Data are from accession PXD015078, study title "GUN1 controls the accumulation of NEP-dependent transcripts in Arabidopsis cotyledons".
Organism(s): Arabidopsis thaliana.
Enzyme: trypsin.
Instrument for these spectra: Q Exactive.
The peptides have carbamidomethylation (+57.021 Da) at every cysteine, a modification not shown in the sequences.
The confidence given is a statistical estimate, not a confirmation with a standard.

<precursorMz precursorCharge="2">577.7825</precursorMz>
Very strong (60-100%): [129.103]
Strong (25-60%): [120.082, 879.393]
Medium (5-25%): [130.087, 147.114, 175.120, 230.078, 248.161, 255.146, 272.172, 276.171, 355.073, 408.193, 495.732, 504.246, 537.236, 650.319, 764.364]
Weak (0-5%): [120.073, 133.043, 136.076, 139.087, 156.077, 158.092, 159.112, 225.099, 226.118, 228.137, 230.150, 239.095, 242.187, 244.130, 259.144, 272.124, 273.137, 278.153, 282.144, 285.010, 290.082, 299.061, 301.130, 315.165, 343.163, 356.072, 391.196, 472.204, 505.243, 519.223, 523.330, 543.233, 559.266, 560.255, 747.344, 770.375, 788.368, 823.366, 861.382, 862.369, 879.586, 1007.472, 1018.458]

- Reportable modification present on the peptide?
  No, there is none to report.

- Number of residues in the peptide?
  Residues: 9.

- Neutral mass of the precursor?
  Evaluating 2 × (m/z − 1.00728) gives 1153.550 Da.

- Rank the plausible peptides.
  FKDNLECTK
Estimated probability: 99%
Could also be: -

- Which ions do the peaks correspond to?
  129.103 y1-H2O, 879.393 y7, 120.082 imm(F), 504.246 y8²⁺, 408.193 y3, 764.364 y6, 537.236 y4, 147.114 y1, 276.171 b2, 130.087 y1-NH3, 650.319 y5, 248.161 y2, 230.078 DN internal, 495.732 y8-NH3²⁺, 862.369 y7-NH3, 391.196 b3, 505.243 b4, 343.163 DNL internal, 472.204 DNLE internal, 519.223 y4-H2O, 259.144 b2-NH3, 230.150 y2-H2O, 861.382 y7-H2O, 747.344 y6-NH3, 290.082 EC internal, 228.137 NL internal, 244.130 KD internal, 133.043 imm(C(cam))

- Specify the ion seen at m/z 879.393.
  The peak at m/z 879.393 is y7: the last 7 residues (DNLECTK), charge 1+.

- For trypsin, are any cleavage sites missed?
  missed=1; after K2.